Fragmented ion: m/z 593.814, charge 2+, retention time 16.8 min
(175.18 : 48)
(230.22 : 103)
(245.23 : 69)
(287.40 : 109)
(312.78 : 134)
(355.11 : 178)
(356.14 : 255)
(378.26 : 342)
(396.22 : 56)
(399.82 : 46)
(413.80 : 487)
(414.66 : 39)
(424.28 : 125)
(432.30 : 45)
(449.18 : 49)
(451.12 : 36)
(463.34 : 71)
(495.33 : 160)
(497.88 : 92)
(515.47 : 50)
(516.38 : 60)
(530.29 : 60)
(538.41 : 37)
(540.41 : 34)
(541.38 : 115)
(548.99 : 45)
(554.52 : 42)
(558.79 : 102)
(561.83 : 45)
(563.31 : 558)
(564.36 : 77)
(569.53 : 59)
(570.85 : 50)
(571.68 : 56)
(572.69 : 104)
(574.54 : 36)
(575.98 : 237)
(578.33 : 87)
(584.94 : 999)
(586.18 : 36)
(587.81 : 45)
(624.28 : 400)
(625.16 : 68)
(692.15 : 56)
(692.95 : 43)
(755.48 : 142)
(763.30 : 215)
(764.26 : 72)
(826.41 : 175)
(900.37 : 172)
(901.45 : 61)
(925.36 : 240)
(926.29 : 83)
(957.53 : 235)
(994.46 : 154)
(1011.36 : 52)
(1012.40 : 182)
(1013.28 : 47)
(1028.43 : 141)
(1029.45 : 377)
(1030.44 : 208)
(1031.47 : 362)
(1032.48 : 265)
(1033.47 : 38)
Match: (tmt)-GHAEMAVSR - high, 99%
Mods: a TMT 6/10/11-plex tag on the N-terminus; Elemental formula: C46[13C]4H84N15[15N]O15S; Cleavages seen: 8 of 8; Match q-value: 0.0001; Order not shown by the fragments: none
Explained peaks:
(175.18 : 48) y1+
(230.22 : 103) none
(245.23 : 69) y2-NH3+
(287.40 : 109) b1+
(312.78 : 134) b4++
(355.11 : 178) none
(356.14 : 255) none
(378.26 : 342) b5++
(396.22 : 56) a2+
(399.82 : 46) none
(413.80 : 487) b6++
(414.66 : 39) none
(424.28 : 125) b2+
(432.30 : 45) y4+
(449.18 : 49) none
(451.12 : 36) none
(463.34 : 71) none
(495.33 : 160) b3+
(497.88 : 92) none
(515.47 : 50) none
(516.38 : 60) none
(530.29 : 60) none
(538.41 : 37) none
(540.41 : 34) none
(541.38 : 115) none
(548.99 : 45) none
(554.52 : 42) none
(558.79 : 102) none
(561.83 : 45) none
(563.31 : 558) y5+
(564.36 : 77) y5+ isotope
(569.53 : 59) none
(570.85 : 50) none
(571.68 : 56) none
(572.69 : 104) none
(574.54 : 36) none
(575.98 : 237) none
(578.33 : 87) none
(584.94 : 999) parent-H2O++
(586.18 : 36) none
(587.81 : 45) none
(624.28 : 400) b4+
(625.16 : 68) b4+ isotope
(692.15 : 56) none
(692.95 : 43) none
(755.48 : 142) b5+
(763.30 : 215) y7+
(764.26 : 72) y7+ isotope
(826.41 : 175) b6+
(900.37 : 172) y8+
(901.45 : 61) y8+ isotope
(925.36 : 240) b7+
(926.29 : 83) b7+ isotope
(957.53 : 235) none
(994.46 : 154) b8-H2O+
(1011.36 : 52) none
(1012.40 : 182) b8+
(1013.28 : 47) b8+ isotope
(1028.43 : 141) none
(1029.45 : 377) none
(1030.44 : 208) none
(1031.47 : 362) none
(1032.48 : 265) none
(1033.47 : 38) none

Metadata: The sample material stems from Mus musculus. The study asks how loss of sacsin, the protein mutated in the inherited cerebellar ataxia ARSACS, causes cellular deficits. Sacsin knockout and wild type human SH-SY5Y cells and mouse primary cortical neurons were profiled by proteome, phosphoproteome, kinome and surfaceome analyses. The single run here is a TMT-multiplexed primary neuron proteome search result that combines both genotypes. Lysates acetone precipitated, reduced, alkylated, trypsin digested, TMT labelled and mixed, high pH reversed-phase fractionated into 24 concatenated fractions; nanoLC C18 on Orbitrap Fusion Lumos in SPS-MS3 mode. Protein digestion was performed with trypsin. For these spectra the fragmentation method was CID. Expect fragment mass errors of up to 0.5 m/z.